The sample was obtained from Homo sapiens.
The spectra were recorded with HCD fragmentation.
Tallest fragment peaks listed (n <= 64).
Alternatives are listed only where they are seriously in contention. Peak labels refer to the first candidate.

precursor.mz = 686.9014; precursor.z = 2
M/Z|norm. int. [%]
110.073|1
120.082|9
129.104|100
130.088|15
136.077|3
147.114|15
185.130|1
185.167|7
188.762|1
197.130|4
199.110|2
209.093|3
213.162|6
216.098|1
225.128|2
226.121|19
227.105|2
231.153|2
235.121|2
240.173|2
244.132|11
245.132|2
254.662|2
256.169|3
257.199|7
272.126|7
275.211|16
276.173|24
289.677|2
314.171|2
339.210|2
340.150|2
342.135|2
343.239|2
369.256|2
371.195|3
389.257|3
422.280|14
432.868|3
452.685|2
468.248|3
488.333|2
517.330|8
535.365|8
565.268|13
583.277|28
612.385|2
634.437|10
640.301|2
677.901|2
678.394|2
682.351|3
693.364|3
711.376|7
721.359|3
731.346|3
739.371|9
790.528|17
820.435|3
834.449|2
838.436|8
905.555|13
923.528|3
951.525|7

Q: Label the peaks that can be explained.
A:
y1 +K: 147.114
y2 +K: 275.211
y3 +F: 422.280
y4 +L: 535.365
y5 +V: 634.437
y7 +GV: 790.528
y8 +D: 905.555
y9++ +K: 517.330
b2 +(pyro)-QL: 225.128
b3 +D: 340.150
b4 +K: 468.248
b5 +D: 583.277
b6 +G: 640.301
b7 +V: 739.371
b8 +V: 838.436
b9 +L: 951.525
y1-H2O: 129.104
y1-NH3: 130.088
y2-H2O: 257.199
b5-H2O: 565.268
b7-H2O: 721.359
b8-H2O: 820.435
a2: 197.130
a7: 711.376
a9: 923.528
prec-H2O++: 677.901
prec-NH3++: 678.394
internal-VL-CO: 185.167
internal-VL: 213.162
internal-DK: 244.132
internal-GVV: 256.169
internal-DGV: 272.126
internal-FK: 276.173
internal-GVVL: 369.256
internal-DGVV: 371.195
internal-LFK: 389.257
F immonium: 120.082

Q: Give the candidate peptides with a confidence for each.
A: (pyro)-QLDKDGVVLFKK
Match confidence: 0.99
Next best: none close

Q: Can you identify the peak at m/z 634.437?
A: The signal at m/z 634.437 corresponds to y5, namely the last 5 residues (VLFKK), charge 1+.